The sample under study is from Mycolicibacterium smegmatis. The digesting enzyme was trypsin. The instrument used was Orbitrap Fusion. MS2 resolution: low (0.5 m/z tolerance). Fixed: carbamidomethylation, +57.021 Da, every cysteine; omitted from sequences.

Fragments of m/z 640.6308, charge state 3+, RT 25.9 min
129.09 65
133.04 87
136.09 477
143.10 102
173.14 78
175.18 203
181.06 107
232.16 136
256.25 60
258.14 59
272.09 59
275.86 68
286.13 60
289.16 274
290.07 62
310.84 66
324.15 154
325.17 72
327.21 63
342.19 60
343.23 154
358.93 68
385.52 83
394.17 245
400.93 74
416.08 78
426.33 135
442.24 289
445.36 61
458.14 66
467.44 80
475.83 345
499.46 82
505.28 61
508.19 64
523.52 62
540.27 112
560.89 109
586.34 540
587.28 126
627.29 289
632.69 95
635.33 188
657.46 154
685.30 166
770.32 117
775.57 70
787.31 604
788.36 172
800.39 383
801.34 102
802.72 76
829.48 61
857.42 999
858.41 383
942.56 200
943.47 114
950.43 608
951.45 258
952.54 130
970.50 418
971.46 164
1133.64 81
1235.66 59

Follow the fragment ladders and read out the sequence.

The uncharged mass of the precursor at m/z 640.6308 (3+) is 1918.871 Da.

Take water plus a proton (19.018) as the start and read the y series from the C-terminus:
y1 175.18: +156.16 = R
y2 232.16: +56.98 = G
y3 289.16: +57.00 = G
y4 426.33: +137.17 = H
y5 540.27: +113.94 = N
y6 627.29: +87.02 = S
y7 787.31: +160.02 = C(+57.02)
y8 950.43: +163.12 = Y
y(n) 1235.66: +285.23 = possibly E + R, or V + W (order not shown)
Taking the last y ion from MH+ leaves 684.22 = an unresolved gap

b ions, from the N-terminus, starting at a proton (1.007):
b(n) 327.21: +326.20 = perhaps Y + Y
b(n) 442.24: +115.03 = D
b(n) 586.34: +144.10 = possibly G + S (order not shown)
b(n) 685.30: +98.96 = V
b(n) 800.39: +115.09 = D
b(n) 857.42: +57.03 = G
b(n) 970.50: +113.08 = L/I
b(n) 1133.64: +163.14 = Y

These singly charged ions give only part of the sequence: <gap 326.20>D<gap 144.10>VDGLYCSNHGGR. L stands for leucine or isoleucine, which have the same mass.

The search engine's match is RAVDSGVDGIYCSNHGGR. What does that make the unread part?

326.20 = RAV (calculated 326.207)
144.10 = SG (calculated 144.053)
Whole peptide: calculated 1918.870 Da, measured 1918.871.

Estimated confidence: confident
Fragment matches: 857.42 [b9], 950.43 [y8], 787.31 [y7], 586.34 [b6], 136.09 [imm(Y)], 970.50 [b10], 858.41 [b9 13C], 800.39 [b8], 475.83 [y8^2], 627.29 [y6], 442.24 [b4], 289.16 [y3], 951.45 [y8 13C], 394.17 [y7^2], 175.18 [y1], 788.36 [y7 13C], 685.30 [b7], 971.46 [b10 13C], 343.23 [b7^2], 232.16 [y2], 426.33 [y4], 587.28 [b6 13C], 770.32 [y7-NH3], 540.27 [y5], 560.89 [y10^2], 801.34 [b8 13C], 1133.64 [b11], 400.93 [b8^2], 129.09 [a1], 327.21 [b3], 272.09 [y3-NH3], 1235.66 [y11]